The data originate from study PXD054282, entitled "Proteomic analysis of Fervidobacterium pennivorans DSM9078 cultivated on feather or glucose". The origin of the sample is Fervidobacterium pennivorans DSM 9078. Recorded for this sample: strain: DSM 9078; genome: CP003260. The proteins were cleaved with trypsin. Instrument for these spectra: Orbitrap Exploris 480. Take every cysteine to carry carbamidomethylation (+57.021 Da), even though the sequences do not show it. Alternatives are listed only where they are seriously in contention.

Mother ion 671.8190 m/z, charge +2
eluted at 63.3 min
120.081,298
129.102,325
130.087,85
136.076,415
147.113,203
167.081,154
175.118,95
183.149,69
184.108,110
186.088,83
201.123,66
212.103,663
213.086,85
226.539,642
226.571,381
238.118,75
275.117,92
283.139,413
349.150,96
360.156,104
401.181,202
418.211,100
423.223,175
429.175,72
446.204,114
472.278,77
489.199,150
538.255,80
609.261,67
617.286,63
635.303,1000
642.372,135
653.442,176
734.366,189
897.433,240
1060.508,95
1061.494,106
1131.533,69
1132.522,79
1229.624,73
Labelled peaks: 147.113 [y1+], 423.223 [y3+], 538.255 [y4+], 635.303 [y5+], 734.366 [y6+], 897.433 [y7+], 1060.508 [y8+], 1131.533 [y9+], 212.103 [b2+], 283.139 [b3+], 446.204 [b4+], 609.261 [b5+], 129.102 [y1-H2O+], 130.087 [y1-NH3+], 617.286 [y5-H2O+], 429.175 [b4-NH3+], 184.108 [a2+], 418.211 [a4+], 186.088 [NA internal], 213.086 [PD internal], 349.150 [NAY internal], 360.156 [PDF internal], 489.199 [PDFE internal], 120.081 [immonium F], 136.076 [immonium Y]
What it could be:
1. PNAYYVPDFEK | very high, 99%
PTMs: none | Chemical formula: C64H87N13O19 | Calculated mass: 1341.6241 Da | Mass error: -0.5 ppm | Share of listed intensity explained: 69% | Protein: ABC-type dipeptide transport system, periplasmic component (Ferpe_1837, H9UEE5) | Organism: Fervidobacterium pennivorans | Termini: one end was not made by the enzyme